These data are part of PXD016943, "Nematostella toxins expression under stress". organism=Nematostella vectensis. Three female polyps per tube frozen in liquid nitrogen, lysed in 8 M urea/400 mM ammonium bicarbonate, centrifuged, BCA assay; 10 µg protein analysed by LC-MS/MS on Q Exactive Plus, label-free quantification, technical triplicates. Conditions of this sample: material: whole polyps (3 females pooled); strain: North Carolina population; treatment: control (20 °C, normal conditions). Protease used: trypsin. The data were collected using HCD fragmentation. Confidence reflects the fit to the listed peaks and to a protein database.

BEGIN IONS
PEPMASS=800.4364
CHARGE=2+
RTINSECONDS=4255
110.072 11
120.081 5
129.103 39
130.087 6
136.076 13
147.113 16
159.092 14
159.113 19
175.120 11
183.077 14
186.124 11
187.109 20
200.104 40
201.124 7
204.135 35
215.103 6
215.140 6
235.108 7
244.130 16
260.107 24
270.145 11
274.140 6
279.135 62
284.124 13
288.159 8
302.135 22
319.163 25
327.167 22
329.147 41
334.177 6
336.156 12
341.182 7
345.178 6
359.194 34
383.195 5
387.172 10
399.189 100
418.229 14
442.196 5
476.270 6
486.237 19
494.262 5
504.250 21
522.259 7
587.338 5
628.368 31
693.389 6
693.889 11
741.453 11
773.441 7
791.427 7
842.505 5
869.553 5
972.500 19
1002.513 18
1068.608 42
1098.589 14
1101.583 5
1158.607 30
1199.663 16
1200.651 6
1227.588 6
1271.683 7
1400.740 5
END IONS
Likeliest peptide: VDSVTNDKLPIVDGK
Est. probability: 99%
PTMs: none
Elemental formula: C69H118N18O25
Bond coverage: 10 of 14
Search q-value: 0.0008
Protein match: Neuroglian (NEMVEDRAFT_v1g240518, A7RT95)
Position in protein: 347-361
Taxon: Nematostella vectensis
Order not shown by the fragments: V1-D2, T5-D7, P10-I11
Interpreted peaks: y1+ +K 147.113 | y2+ +G 204.135 | y3+ +D 319.163 | y4+ +V 418.229 | y6+ +PI 628.368 | y7+ +L 741.453 | y8+ +K 869.553 | y11+ +TND 1199.663 | y13++ +SV 693.389 | b2+ +VD 215.103 | b3+ +S 302.135 | b9+ 972.500 | y1-H2O+ 129.103 | y1-NH3+ 130.087 | y2-H2O+ 186.124 | b3-H2O+ 284.124 | b4-H2O+ 383.195 | a2+ 187.109 | a3+ 274.140 | parent-H2O++ 791.427